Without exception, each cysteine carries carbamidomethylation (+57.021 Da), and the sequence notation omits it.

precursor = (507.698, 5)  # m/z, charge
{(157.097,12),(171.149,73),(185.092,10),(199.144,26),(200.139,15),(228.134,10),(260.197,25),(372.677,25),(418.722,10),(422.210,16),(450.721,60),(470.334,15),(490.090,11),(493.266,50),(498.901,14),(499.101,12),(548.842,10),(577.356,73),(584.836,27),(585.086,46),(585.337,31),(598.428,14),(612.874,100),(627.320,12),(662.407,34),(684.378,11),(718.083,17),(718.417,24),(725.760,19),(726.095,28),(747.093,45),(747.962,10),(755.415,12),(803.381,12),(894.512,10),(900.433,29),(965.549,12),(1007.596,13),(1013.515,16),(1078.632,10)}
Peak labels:
- 260.197: y2 +LK
- 470.334: y4 +PI
- 598.428: y5 +K
- 548.842: y10++
- 577.356: y11++ +G
- 612.874: y12++ +A
- 662.407: y13++ +V
- 718.083: y21+++
- 747.093: y22+++ +S
- 199.144: b2 +VV
- 171.149: a2
- 157.097: VG internal
- 185.092: PS internal
- 228.134: VAG internal
- 718.417: y21+++ isotope
Candidate: VVPSANRAM[+15.9949]VGIVAGGGRIDKPILK, high
Modified residues: oxidation on M9
Calculated monoisotopic mass: 2533.4526 Da
Intensity explained: 49%
Bonds covered: 10 of 24
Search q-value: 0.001
Order not shown by the fragments: A5-I12, G16-D20, P22-I23, L24-K25

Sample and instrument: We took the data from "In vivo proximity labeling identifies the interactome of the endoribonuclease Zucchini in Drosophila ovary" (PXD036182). The sample is from Drosophila melanogaster. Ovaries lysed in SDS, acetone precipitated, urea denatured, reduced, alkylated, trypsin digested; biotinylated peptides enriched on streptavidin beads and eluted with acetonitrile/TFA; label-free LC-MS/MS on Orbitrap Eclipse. Recorded for this sample: material: ovary; genotype: transgenic Zucchini-TurboID; treatment: bait: Zucchini-TurboID; extract: streptavidin-enriched biotinylated peptides. The proteins had been digested by trypsin. Fragment spectra were generated by HCD and measured on Orbitrap Eclipse.